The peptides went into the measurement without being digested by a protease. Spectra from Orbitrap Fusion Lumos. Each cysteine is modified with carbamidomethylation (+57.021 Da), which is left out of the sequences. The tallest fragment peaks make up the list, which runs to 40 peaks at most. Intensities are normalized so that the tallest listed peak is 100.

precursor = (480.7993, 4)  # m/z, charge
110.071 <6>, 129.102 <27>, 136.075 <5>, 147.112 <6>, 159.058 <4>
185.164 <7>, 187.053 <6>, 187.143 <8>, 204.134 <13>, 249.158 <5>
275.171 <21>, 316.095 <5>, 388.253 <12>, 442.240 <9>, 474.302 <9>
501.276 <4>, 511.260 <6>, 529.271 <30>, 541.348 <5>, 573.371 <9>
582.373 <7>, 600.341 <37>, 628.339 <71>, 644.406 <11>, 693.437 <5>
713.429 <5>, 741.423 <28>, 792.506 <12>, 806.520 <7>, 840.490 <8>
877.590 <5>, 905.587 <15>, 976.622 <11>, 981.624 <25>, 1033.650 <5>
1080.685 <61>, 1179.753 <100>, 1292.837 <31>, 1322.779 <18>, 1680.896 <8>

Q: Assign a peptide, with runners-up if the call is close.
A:
1. LRGDSVIVVLRNPLIAGK (99%)

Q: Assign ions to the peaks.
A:
129.102: y_1-18
147.112: y_1
204.134: y_2
275.171: y_3
388.253: y_4
442.240: b_4
501.276: a_5
511.260: b_5-18
529.271: b_5
600.341: a_6
628.339: b_6
713.429: a_7
741.423: b_7
840.490: b_8
981.624: y_9
1080.685: y_10
1179.753: y_11
1292.837: y_12
1322.779: b_12

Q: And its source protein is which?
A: Small nuclear ribonucleoprotein Sm D2 (SNRPD2, P62316, Homo sapiens), residues 101 to 118.

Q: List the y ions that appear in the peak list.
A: y1, y2, y3, y4, y9, y10, y11 and y12.